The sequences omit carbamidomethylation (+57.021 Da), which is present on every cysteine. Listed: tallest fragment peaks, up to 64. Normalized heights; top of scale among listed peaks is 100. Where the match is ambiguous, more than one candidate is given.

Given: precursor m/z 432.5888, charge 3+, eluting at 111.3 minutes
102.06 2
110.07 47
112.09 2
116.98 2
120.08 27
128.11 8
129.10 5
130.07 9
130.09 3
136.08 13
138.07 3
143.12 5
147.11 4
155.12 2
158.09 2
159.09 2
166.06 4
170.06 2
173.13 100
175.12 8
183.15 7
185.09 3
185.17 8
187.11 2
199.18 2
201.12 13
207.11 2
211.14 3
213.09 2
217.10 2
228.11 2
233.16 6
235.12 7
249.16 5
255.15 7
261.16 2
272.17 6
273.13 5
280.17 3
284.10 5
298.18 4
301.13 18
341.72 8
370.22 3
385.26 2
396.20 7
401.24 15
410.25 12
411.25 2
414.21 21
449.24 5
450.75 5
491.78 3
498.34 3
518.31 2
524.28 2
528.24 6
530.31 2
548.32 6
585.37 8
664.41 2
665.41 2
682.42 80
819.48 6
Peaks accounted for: y_1 (175.12), y_2 (272.17), y_3 (385.26), y_4 (498.34), y_5 (585.37), y_6 (682.42), y_6 2+ (341.72), y_7 (819.48), y_7 2+ (410.25), y_8 2+ (491.78), y_9 2+ (548.32), b_2 (201.12), y_1-NH3 (158.09), y_2-NH3 (255.15), y_6-H2O (664.41), y_7-H2O 2+ (401.24), a_2 (173.13), int(LP-CO) (183.15), int(PS) (185.09), int(LP) (211.14), int(YH-CO) (273.13), int(PSL-H2O) (280.17), int(PSL) (298.18), int(YH) (301.13), int(IYH) (414.21), H immonium (110.07), R-NH3 immonium (112.09), Y immonium (136.08)
Assignment: SIIYHPSLLPR
Certainty: 70%
Also possible: SIIYHPSILPR - 25%
The I/L forms fit the peaks equally well.
Precursor neutral mass: 1294.745 Da

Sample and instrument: Sample organism: Homo sapiens. Sample conditions: method: Q Exactive, LC-MS/MS. Fragmentation used: HCD.